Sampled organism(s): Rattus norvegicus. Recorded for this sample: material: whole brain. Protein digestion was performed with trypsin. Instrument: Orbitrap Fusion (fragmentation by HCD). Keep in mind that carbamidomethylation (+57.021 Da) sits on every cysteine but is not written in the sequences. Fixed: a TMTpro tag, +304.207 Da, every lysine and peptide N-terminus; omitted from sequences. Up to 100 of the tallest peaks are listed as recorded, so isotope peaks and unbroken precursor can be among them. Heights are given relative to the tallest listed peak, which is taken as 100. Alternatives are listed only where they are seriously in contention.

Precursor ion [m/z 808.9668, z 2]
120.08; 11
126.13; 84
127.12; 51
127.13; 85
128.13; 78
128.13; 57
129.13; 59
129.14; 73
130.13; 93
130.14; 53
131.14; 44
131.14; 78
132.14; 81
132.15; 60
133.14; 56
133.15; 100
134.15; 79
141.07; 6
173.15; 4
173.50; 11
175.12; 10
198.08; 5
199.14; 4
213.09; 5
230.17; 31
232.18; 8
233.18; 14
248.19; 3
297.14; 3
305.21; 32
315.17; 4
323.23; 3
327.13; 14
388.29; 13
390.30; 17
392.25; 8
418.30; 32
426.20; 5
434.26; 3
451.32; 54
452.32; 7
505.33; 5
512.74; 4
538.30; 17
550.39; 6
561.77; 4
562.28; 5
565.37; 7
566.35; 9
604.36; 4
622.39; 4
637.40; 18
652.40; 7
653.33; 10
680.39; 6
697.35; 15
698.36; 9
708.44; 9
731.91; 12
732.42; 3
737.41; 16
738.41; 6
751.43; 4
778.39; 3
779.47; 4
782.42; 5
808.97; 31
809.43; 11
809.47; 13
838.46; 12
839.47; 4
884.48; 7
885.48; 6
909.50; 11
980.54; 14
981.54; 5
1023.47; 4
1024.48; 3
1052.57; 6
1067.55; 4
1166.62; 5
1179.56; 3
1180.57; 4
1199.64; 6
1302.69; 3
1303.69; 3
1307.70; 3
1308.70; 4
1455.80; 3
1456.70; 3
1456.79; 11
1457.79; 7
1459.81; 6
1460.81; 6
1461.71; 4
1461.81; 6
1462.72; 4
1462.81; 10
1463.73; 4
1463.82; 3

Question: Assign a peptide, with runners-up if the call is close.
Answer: IFGSEAAWK - almost certain

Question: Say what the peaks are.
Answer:
reporter	133.15
reporter	130.13
reporter	127.13
reporter	126.13
reporter	132.14
reporter	134.15
reporter	131.14
reporter	128.13
reporter	129.14
reporter	132.15
reporter	129.13
reporter	128.13
reporter	133.14
y1	451.32
reporter	130.14
reporter	127.12
reporter	131.14
intact tag	305.21
b1	418.30
prec 2+	808.97
y2	637.40
a1	390.30
b7	980.54
prec 2+ iso1	809.47
b5	838.46
Imm-F	120.08
b6	909.50
y3	708.44
b2	565.37
y1 iso1	452.32
y8	1199.64
y7	1052.57
b7 iso1	981.54
b8	1166.62
y4	779.47
b3	622.39
b5 iso1	839.47

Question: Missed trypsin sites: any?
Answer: Missed sites: 0.

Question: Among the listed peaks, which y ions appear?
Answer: y1, y2, y3, y4, y7 and y8.

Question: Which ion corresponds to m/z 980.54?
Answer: The peak at m/z 980.54 belongs to b7, i.e. the first 7 residues (IFGSEAA), charge 1+.